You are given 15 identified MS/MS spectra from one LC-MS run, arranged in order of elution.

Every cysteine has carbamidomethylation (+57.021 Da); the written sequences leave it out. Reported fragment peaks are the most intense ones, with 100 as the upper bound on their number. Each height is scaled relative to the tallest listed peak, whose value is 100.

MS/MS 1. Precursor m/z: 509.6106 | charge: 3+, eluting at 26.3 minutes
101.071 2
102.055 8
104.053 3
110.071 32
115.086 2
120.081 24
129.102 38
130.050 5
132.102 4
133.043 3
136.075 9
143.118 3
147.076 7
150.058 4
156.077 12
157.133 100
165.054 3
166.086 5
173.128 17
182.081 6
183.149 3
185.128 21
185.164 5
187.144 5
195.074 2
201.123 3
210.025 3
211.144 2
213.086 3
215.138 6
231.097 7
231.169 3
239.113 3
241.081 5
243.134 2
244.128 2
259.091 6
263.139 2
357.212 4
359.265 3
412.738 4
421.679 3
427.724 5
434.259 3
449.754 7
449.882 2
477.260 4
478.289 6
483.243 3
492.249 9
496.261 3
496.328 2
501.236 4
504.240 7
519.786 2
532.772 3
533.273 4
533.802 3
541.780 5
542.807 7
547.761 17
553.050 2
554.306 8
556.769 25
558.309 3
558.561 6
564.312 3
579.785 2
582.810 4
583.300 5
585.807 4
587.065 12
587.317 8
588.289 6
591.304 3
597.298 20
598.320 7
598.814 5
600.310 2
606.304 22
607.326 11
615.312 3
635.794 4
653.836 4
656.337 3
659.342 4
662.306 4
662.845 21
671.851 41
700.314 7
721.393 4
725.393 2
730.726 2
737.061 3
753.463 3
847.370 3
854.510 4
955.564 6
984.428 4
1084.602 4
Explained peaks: 132.102 y1 | 231.169 y2 | 359.265 y3 | 496.328 y4 | 753.463 y6 | 854.510 y7 | 955.564 y8 | 478.289 y8^2 | 1084.602 y9 | 542.807 y9^2 | 607.326 y10^2 | 671.851 y11^2 | 185.128 b2 | 533.802 y9-H2O^2 | 598.320 y10-H2O^2 | 598.814 y10-NH3^2 | 662.845 y11-H2O^2 | 157.133 a2 | 496.261 internal-TTRH | 102.055 Imm-E | 110.071 Imm-H
What it could be: {"AIEEETTTRHKVL": "99%"}

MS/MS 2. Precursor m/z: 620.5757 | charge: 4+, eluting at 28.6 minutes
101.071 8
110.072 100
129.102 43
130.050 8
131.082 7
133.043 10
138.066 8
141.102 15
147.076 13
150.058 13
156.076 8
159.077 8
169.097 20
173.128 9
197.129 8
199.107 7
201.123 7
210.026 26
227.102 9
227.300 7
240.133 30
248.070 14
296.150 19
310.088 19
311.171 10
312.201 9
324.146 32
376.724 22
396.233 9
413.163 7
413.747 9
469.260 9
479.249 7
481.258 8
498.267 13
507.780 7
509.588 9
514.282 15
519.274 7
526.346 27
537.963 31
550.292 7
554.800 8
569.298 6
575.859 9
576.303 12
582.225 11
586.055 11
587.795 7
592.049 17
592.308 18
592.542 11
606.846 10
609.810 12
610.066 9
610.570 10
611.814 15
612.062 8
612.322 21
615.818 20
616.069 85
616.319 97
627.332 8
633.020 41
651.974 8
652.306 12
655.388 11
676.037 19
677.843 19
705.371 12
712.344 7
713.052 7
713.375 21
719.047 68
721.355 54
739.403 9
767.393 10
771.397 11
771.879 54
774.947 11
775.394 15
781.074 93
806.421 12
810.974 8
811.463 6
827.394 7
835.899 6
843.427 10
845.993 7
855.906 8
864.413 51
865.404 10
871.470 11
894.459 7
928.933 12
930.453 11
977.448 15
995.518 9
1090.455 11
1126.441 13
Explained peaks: 677.843 y13^2 | 721.355 y14^2 | 771.879 y15^2 | 835.899 y16^2 | 864.413 y17^2 | 928.933 y18^2 | 977.448 y19^2 | 651.974 y19^3 | 526.346 b4 | 312.201 b5^2 | 376.724 b6^2 | 469.260 b8^2 | 712.344 y14-H2O^2 | 827.394 y16-NH3^2 | 855.906 y17-NH3^2 | 396.233 b7-H2O^2 | 554.800 b10-NH3^2 | 616.069 prec-H2O^4 | 616.319 prec-NH3^4 | 101.071 Imm-Q | 652.306 y19^3 isotope
What it could be: {"RKLQPEGQTSGSSRADGVSVRTY": "90%"}

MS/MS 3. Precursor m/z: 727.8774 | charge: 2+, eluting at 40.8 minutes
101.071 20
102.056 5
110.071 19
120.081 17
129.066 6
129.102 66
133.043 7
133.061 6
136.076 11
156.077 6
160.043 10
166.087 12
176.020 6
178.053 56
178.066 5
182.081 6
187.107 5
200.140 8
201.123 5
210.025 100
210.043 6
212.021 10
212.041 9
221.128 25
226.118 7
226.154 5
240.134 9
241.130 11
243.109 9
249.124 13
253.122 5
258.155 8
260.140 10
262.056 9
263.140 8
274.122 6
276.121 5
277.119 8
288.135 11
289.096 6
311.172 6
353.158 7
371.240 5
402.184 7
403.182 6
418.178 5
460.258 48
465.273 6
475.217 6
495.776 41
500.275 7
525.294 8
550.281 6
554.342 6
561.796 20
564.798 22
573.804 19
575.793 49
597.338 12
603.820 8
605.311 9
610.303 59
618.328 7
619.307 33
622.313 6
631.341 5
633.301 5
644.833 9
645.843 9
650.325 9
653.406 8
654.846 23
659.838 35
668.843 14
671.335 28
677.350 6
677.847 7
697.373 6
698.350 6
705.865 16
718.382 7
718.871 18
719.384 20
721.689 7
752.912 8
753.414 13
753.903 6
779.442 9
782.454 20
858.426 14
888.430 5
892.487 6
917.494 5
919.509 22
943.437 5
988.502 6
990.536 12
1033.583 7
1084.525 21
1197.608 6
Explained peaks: 633.301 y6 | 858.426 y9 | 1084.525 y11 | 1197.608 y12 | 677.350 y13^2 | 258.155 b2 | 371.240 b3 | 597.338 b5 | 525.294 b10^2 | 668.843 y13-NH3^2 | 241.130 b2-NH3 | 718.871 prec-H2O^2 | 102.056 Imm-E | 133.043 Imm-C(cam) | 677.847 y13^2 isotope
What it could be: {"TRLPEGAPARGCGL": "90%"}

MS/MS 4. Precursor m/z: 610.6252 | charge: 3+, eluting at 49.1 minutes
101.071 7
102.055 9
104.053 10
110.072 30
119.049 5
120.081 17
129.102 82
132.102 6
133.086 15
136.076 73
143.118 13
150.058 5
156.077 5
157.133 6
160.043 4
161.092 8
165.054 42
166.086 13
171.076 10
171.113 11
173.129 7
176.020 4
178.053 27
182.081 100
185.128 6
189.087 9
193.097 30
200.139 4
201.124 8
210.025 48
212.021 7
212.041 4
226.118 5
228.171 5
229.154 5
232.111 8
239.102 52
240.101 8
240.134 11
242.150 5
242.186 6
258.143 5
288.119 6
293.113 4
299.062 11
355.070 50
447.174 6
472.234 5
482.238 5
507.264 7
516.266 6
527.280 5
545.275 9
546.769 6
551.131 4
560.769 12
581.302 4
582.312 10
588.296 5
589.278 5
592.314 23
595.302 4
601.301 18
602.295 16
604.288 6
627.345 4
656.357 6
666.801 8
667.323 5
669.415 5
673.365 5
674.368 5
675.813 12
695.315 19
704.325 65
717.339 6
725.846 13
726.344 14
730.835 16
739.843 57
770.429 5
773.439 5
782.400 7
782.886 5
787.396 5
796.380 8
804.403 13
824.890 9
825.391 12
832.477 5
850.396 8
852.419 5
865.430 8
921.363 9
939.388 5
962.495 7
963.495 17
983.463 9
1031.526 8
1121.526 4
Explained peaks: 182.081 y1 | 239.102 y2 | 852.419 b7 | 983.463 b8 | 560.769 b9^2 | 675.813 b11^2 | 704.325 b12^2 | 739.843 b13^2 | 796.380 b14^2 | 824.890 b15^2 | 602.295 b10-H2O^2 | 666.801 b11-H2O^2 | 695.315 b12-H2O^2 | 730.835 b13-H2O^2 | 242.150 internal-GAL | 288.119 internal-TEG | 102.055 Imm-E | 104.053 Imm-M | 110.072 Imm-H | 136.076 Imm-Y | 825.391 b15^2 isotope
What it could be: {"RHTTELNMHTEGALGY": "99%"}

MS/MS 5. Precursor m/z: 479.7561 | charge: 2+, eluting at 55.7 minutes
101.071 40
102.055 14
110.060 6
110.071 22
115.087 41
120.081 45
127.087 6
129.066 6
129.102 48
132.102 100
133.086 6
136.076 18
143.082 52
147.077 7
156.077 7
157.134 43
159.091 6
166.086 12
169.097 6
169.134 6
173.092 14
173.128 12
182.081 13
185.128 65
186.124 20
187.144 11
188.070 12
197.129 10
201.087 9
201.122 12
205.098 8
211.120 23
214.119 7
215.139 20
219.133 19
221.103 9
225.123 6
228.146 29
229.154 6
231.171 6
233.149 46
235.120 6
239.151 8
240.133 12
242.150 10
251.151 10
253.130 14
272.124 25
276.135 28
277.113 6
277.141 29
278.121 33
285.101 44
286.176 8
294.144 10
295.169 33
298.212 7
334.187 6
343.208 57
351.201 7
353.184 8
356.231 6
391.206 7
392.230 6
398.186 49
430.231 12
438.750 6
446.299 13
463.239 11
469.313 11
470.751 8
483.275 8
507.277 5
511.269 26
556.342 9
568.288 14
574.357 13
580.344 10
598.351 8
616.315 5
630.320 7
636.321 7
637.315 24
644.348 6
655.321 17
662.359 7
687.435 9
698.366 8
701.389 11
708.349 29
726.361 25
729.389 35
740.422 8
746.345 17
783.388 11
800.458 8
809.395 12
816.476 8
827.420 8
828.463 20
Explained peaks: 132.102 y1 | 233.149 y2 | 285.101 b2 | 398.186 b3 | 511.269 b4 | 568.288 b5 | 655.321 b6 | 726.361 b7 | 215.139 y2-H2O | 286.176 y3-H2O | 430.231 y5-H2O | 221.103 b2-CH4SO | 334.187 b3-CH4SO | 637.315 b6-H2O | 662.359 b7-CH4SO | 708.349 b7-H2O | 809.395 b8-H2O | 483.275 a4 | 698.366 a7 | 470.751 prec-H2O^2 | 110.071 Imm-H
What it could be: {"M[Oxidation]HLIGSATL": "99%"}

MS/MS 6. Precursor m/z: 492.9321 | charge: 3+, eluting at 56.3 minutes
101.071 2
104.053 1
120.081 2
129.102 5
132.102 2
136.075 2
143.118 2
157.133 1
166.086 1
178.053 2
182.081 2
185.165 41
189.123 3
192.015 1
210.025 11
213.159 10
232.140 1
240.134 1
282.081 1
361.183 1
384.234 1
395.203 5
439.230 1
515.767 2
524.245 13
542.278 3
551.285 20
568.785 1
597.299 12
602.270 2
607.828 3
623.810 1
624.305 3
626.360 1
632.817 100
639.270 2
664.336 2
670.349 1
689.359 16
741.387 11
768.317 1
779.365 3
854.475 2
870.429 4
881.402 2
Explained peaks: 182.081 y1 | 395.203 y3 | 524.245 y4 | 639.270 y5 | 768.317 y6 | 881.402 y7 | 568.785 y9^2 | 597.299 y10^2 | 632.817 y11^2 | 689.359 y12^2 | 213.159 b2 | 623.810 y11-H2O^2 | 624.305 y11-NH3^2 | 185.165 a2 | 384.234 internal-AGVR | 136.075 Imm-Y
What it could be: {"VIAGVRLEDEGRY": "99%"}

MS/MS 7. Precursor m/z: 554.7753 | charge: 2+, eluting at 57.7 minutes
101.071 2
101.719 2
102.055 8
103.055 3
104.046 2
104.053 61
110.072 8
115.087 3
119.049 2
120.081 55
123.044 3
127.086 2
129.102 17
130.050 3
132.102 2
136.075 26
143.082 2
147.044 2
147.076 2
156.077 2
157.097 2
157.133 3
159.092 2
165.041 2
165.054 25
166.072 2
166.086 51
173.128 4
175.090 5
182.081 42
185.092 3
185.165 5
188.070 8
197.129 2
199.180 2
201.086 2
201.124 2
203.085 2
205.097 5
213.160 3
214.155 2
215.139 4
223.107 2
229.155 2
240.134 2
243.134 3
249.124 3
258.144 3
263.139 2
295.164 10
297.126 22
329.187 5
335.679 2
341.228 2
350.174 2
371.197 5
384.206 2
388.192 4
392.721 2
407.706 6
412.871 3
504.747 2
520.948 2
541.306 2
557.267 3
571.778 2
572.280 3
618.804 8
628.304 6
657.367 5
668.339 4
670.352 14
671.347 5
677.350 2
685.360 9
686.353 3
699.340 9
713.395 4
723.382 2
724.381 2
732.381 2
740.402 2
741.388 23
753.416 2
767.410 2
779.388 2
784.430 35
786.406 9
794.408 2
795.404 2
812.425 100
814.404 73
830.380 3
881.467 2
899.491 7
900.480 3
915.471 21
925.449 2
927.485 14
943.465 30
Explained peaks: 166.086 y1 | 297.126 y2 | 341.228 b3 | 541.306 b5 | 670.352 b6 | 335.679 b6^2 | 741.388 b7 | 371.197 b7^2 | 812.425 b8 | 943.465 b9 | 723.382 b7-H2O | 794.408 b8-H2O | 795.404 b8-NH3 | 925.449 b9-H2O | 157.133 a2 | 713.395 a7 | 784.430 a8 | 915.471 a9 | 115.087 internal-AA-CO | 143.082 internal-AA | 175.090 internal-AM-CO | 201.086 internal-EA | 203.085 internal-AM | 102.055 Imm-E | 104.053 Imm-M | 120.081 Imm-F
What it could be: {"IAREAEAAMF": "99%"}

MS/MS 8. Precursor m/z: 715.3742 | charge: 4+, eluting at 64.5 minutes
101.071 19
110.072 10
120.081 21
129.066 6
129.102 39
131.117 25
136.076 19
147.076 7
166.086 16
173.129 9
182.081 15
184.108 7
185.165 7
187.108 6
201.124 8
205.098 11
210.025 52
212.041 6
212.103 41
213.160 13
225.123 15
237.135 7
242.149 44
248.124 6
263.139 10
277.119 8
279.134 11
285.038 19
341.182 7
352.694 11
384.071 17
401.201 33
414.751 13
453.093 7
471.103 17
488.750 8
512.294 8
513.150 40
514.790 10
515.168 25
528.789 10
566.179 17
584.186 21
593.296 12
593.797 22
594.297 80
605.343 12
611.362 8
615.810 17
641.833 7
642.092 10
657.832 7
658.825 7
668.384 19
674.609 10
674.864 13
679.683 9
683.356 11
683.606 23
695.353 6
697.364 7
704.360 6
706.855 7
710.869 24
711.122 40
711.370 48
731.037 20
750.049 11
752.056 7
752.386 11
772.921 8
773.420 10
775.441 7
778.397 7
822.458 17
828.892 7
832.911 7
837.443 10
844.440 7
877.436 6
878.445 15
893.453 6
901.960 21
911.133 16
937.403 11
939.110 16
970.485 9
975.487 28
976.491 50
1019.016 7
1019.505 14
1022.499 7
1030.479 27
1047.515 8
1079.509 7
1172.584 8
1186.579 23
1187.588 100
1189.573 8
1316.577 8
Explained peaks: 182.081 y1 | 605.343 y5 | 775.441 y7 | 772.921 y13^2 | 837.443 y14^2 | 901.960 y15^2 | 970.485 y16^2 | 1019.016 y17^2 | 679.683 y17^3 | 731.037 y19^3 | 750.049 y20^3 | 512.294 b5 | 611.362 b6 | 668.384 b7 | 822.458 b9 | 528.789 b11^2 | 657.832 b13^2 | 695.353 b19^3 | 752.056 b21^3 | 893.453 y15-NH3^2 | 710.869 prec-H2O^4 | 711.122 prec-NH3^4 | 101.071 Imm-Q | 110.072 Imm-H | 136.076 Imm-Y | 711.370 prec-NH3^4 isotope | 752.386 b21^3 isotope | 773.420 y13^2 isotope
What it could be: {"RAQGVVGPGPHEEQRPYPQGLPGRLY": "90%"}

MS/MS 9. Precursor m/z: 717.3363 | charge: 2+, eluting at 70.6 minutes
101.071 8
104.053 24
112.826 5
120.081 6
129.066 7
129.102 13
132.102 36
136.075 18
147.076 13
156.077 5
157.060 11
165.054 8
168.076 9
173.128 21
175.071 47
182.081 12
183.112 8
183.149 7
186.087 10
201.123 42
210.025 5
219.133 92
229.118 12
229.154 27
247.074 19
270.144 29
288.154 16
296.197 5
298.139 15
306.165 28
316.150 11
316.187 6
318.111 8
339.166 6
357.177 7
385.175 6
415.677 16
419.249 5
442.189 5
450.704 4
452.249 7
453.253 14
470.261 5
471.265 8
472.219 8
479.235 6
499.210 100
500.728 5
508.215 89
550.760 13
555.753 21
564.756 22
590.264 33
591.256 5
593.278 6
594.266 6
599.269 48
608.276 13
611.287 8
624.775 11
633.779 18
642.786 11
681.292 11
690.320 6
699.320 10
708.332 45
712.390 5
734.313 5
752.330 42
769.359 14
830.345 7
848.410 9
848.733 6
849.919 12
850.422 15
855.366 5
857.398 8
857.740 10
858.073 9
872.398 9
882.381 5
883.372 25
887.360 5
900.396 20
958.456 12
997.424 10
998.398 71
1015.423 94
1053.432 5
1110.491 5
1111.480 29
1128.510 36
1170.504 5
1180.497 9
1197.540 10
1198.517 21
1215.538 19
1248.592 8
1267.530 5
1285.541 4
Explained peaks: 132.102 y1 | 219.133 y2 | 306.165 y3 | 419.249 y4 | 1248.592 y12 | 186.087 b2 | 611.287 b6 | 769.359 b8 | 900.396 b9 | 450.704 b9^2 | 1015.423 b10 | 508.215 b10^2 | 1128.510 b11 | 564.756 b11^2 | 1215.538 b12 | 608.276 b12^2 | 201.123 y2-H2O | 288.154 y3-H2O | 168.076 b2-H2O | 479.235 b5-NH3 | 593.278 b6-H2O | 594.266 b6-NH3 | 681.292 b7-NH3 | 752.330 b8-NH3 | 882.381 b9-H2O | 883.372 b9-NH3 | 442.189 b9-NH3^2 | 998.398 b10-NH3 | 499.210 b10-H2O^2 | 1110.491 b11-H2O | 1111.480 b11-NH3 | 555.753 b11-H2O^2 | 1197.540 b12-H2O | 1198.517 b12-NH3 | 599.269 b12-H2O^2 | 1285.541 b13-NH3 | 642.786 b13-H2O^2 | 101.071 a1 | 872.398 a9 | 708.332 prec-H2O^2 | 147.076 internal-SS-CO | 157.060 internal-SS-H2O | 175.071 internal-SS | 229.118 internal-DL | 247.074 internal-MD | 298.139 internal-DLS-H2O | 316.150 internal-DLS | 318.111 internal-AMD | 104.053 Imm-M
What it could be: {"QGPGRDSAMDLSSL": "99%"}

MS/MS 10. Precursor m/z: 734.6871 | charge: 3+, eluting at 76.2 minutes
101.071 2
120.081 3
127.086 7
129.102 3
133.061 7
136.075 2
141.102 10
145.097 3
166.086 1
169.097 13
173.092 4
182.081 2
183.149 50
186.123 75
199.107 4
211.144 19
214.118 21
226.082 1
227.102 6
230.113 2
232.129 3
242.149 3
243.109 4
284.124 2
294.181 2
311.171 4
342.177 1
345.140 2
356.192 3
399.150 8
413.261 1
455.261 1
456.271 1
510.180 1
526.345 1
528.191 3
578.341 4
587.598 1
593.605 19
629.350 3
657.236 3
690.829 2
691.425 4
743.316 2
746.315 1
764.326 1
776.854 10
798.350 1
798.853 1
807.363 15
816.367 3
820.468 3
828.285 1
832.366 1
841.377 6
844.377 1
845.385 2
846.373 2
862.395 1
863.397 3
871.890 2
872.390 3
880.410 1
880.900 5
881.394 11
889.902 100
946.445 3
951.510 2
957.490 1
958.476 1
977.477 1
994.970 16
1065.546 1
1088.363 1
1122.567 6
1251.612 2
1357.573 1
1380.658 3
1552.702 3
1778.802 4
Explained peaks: 166.086 y1 | 294.181 y2 | 578.341 y4 | 691.425 y5 | 820.468 y6 | 951.510 y7 | 1065.546 y8 | 1122.567 y9 | 1251.612 y10 | 1380.658 y11 | 690.829 y11^2 | 1552.702 y13 | 776.854 y13^2 | 841.377 y14^2 | 1778.802 y15 | 889.902 y15^2 | 946.445 y16^2 | 994.970 y17^2 | 214.118 b2 | 311.171 b3 | 832.366 y14-H2O^2 | 880.900 y15-H2O^2 | 881.394 y15-NH3^2 | 186.123 a2 | 183.149 internal-PI-CO | 199.107 internal-PE-CO | 211.144 internal-PI | 227.102 internal-PE | 284.124 internal-PEG | 399.150 internal-PEGD | 413.261 internal-RQK | 526.345 internal-LRQK | 528.191 internal-PEGDE | 657.236 internal-PEGDEE | 101.071 Imm-Q | 120.081 Imm-F
What it could be: {"NVPIPEGDEEGNMELRQKF": "99%"}

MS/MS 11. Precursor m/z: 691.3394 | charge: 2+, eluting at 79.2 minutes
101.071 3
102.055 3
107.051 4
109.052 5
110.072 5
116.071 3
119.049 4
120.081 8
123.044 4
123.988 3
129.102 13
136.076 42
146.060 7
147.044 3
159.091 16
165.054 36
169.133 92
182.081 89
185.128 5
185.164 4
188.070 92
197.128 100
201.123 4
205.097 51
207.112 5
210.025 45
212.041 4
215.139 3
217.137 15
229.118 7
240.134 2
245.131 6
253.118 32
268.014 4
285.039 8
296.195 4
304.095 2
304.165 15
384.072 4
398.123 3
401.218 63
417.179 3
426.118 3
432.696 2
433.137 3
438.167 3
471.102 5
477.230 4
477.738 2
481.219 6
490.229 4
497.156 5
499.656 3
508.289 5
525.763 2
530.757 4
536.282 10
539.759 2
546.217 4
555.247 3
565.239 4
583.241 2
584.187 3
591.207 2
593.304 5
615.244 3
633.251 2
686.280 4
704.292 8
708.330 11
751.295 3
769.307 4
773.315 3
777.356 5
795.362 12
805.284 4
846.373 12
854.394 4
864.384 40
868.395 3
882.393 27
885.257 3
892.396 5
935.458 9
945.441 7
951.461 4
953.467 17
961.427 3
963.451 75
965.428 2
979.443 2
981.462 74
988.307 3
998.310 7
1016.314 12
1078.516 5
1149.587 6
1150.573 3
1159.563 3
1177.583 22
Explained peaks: 205.097 y1 | 304.165 y2 | 401.218 y3 | 536.282 b5 | 593.304 b6 | 708.330 b7 | 795.362 b8 | 882.393 b9 | 981.462 b10 | 1078.516 b11 | 539.759 b11^2 | 1177.583 b12 | 777.356 b8-H2O | 864.384 b9-H2O | 432.696 b9-H2O^2 | 963.451 b10-H2O | 530.757 b11-H2O^2 | 1159.563 b12-H2O | 185.164 a2 | 508.289 a5 | 854.394 a9 | 953.467 a10 | 1149.587 a12 | 296.195 internal-VPV | 102.055 Imm-E | 110.072 Imm-H | 159.091 Imm-W
What it could be: {"VLGEHGDSSVPVW": "98%"}

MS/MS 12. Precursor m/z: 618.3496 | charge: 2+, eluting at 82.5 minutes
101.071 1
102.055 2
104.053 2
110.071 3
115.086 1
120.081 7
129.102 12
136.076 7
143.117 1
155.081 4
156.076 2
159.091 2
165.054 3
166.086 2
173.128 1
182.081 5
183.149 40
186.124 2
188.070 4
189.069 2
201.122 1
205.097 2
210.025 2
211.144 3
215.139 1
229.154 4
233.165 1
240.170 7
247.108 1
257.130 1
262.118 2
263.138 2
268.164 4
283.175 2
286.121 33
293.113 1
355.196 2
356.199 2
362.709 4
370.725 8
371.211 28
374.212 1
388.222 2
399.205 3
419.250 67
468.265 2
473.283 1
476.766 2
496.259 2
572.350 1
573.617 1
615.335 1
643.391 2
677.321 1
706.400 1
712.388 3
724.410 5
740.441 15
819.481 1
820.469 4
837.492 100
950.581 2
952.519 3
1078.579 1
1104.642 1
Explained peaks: 473.283 y4 | 572.350 y5 | 643.391 y6 | 740.441 y7 | 370.725 y7^2 | 837.492 y8 | 419.250 y8^2 | 950.581 y9 | 1104.642 y11 | 189.069 b2 | 286.121 b3 | 399.205 b4 | 496.259 b5 | 820.469 y8-NH3 | 371.211 a4 | 468.265 a5 | 155.081 internal-GP | 183.149 internal-PI-CO | 211.144 internal-PI | 268.164 internal-GPI | 104.053 Imm-M
What it could be: {"MGPIPPAVNARL": "99%"}

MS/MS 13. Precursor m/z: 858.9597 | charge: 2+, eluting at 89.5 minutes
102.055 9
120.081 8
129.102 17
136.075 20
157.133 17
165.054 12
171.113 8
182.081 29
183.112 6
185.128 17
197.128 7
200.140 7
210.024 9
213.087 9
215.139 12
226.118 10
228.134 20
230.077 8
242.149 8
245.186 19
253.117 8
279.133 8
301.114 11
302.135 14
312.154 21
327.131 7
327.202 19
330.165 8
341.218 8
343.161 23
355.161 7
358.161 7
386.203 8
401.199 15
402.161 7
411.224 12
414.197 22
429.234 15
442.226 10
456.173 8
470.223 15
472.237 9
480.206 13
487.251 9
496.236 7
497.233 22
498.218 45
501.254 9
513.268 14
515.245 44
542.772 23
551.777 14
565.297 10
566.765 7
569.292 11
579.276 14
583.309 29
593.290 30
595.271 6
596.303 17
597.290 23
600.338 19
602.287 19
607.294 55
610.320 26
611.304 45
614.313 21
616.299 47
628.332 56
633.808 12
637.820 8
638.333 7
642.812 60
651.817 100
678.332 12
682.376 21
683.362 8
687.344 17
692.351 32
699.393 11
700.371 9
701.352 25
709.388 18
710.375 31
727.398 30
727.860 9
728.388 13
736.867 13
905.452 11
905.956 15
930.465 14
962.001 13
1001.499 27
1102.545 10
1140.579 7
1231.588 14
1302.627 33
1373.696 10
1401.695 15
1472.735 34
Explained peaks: 245.186 y2 | 930.465 b10 | 1001.499 b11 | 501.254 b11^2 | 1102.545 b12 | 551.777 b12^2 | 1231.588 b13 | 616.299 b13^2 | 1302.627 b14 | 651.817 b14^2 | 1401.695 b15 | 701.352 b15^2 | 1472.735 b16 | 736.867 b16^2 | 542.772 b12-H2O^2 | 607.294 b13-H2O^2 | 642.812 b14-H2O^2 | 692.351 b15-H2O^2 | 727.860 b16-H2O^2 | 1373.696 a15 | 228.134 internal-LGG | 242.149 internal-AVA | 302.135 internal-ATE | 343.161 internal-DLGG | 401.199 internal-TEAV | 102.055 Imm-E
What it could be: {"VSRDLGGSSAATEAVAIL": "90%"}

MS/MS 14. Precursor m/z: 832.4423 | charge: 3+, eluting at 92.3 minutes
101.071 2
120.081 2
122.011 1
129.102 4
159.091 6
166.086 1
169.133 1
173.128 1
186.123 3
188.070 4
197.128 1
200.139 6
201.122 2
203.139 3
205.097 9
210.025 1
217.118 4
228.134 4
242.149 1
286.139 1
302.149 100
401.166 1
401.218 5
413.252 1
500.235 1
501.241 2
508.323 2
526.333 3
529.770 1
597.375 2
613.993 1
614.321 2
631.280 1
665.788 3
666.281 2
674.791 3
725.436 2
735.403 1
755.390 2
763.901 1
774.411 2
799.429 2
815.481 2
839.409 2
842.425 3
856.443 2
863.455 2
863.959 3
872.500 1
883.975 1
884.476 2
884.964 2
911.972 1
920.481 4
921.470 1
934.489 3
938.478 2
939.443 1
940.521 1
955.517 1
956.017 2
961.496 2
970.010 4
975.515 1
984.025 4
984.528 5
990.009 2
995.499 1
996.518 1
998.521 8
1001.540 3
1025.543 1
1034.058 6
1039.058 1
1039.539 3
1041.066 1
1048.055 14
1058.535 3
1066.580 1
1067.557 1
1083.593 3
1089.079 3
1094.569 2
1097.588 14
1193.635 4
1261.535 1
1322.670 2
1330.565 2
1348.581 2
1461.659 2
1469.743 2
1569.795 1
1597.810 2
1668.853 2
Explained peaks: 205.097 y1 | 302.149 y2 | 401.218 y3 | 228.134 b2 | 413.252 b4 | 526.333 b5 | 597.375 b6 | 725.436 b7 | 872.500 b8 | 1001.540 b9 | 735.403 b13^2 | 799.429 b14^2 | 856.443 b15^2 | 920.481 b16^2 | 970.010 b17^2 | 998.521 b18^2 | 1048.055 b19^2 | 1097.588 b20^2 | 508.323 b5-H2O | 984.528 b9-NH3 | 911.972 b16-NH3^2 | 961.496 b17-NH3^2 | 990.009 b18-NH3^2 | 1039.058 b19-H2O^2 | 1039.539 b19-NH3^2 | 1089.079 b20-NH3^2 | 200.139 a2 | 169.133 internal-VP-CO | 186.123 internal-GK | 197.128 internal-VP | 101.071 Imm-Q | 120.081 Imm-F | 159.091 Imm-W
What it could be: {"NIGKLAQFEPSQRQNQVGVVPW": "99%"}

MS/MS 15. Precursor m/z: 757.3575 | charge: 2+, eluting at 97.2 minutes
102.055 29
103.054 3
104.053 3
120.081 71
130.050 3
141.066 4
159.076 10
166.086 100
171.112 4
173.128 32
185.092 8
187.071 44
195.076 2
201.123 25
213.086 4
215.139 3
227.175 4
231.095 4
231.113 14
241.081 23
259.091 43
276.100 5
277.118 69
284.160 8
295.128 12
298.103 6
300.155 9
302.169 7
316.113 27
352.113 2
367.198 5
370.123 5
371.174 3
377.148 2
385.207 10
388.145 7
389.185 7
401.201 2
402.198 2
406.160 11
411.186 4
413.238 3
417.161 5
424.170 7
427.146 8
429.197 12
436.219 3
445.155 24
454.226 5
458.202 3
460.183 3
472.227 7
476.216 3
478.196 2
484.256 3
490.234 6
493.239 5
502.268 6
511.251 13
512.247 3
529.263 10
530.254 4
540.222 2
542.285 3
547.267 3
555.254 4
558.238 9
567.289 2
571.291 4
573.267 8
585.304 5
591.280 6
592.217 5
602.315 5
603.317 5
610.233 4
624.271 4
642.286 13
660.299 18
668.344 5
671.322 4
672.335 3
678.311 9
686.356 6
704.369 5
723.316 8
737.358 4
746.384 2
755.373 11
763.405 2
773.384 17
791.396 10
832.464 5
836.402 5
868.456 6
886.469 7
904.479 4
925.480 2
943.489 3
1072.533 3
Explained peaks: 166.086 y1 | 295.128 y2 | 424.170 y3 | 610.233 y5 | 723.316 y6 | 836.402 y7 | 201.123 b2 | 302.169 b3 | 547.267 b6 | 678.311 b7 | 791.396 b8 | 904.479 b9 | 277.118 y2-H2O | 406.160 y3-H2O | 592.217 y5-H2O | 284.160 b3-H2O | 385.207 b4-H2O | 529.263 b6-H2O | 660.299 b7-H2O | 773.384 b8-H2O | 886.469 b9-H2O | 943.489 b10-H2O | 1072.533 b11-H2O | 173.128 a2 | 763.405 a8 | 159.076 internal-GE-CO | 171.112 internal-LG | 187.071 internal-GE | 215.139 internal-LT | 227.175 internal-LL | 231.095 internal-EE-CO | 241.081 internal-EE-H2O | 259.091 internal-EE | 276.100 internal-SGM | 298.103 internal-GEE-H2O | 300.155 internal-LGE | 316.113 internal-GEE | 377.148 internal-TSGM | 389.185 internal-SGML | 413.238 internal-LLGE | 429.197 internal-LGEE | 445.155 internal-GEEE | 102.055 Imm-E | 104.053 Imm-M | 120.081 Imm-F
What it could be: {"SLTTSGMLLGEEEF": "99%"}

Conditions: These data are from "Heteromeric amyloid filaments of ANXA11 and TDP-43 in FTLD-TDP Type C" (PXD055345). Sample from Homo sapiens. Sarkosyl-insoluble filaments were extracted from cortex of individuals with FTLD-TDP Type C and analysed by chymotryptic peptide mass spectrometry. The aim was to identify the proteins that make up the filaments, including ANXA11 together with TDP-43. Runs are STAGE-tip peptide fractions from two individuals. For digestion, chymotrypsin was used. Instrument: Q Exactive Plus; fragmentation: HCD.